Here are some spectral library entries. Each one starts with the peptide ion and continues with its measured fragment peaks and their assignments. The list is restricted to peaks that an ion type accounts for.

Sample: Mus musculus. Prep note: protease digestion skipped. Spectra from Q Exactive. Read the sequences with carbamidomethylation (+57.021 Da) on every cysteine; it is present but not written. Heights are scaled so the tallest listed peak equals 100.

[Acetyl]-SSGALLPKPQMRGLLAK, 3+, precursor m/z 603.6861
101.07	9	imm(Q)
102.06	12	a1
129.10	81	y1-18
130.05	8	b1
130.09	8	y1-17
147.11	11	y1
157.13	6	int. AL-28
185.13	5	int. AL
199.07	9	b2-18
200.14	5	y2-18
201.12	17	y2-17
216.10	7	int. SGA
218.15	5	y2
226.15	23	int. PK
242.15	7	int. GAL
256.09	20	b3-18
274.10	32	b3
327.13	4	b4-18
329.18	6	int. SGAL
345.14	49	b4
458.22	21	b5
1013.59	70	y9
1351.83	65	y12
1464.91	54	y13
1535.94	17	y14
1592.95	37	y15
1679.99	37	y16
1809.04	100	prec
Assignment confidence: 99%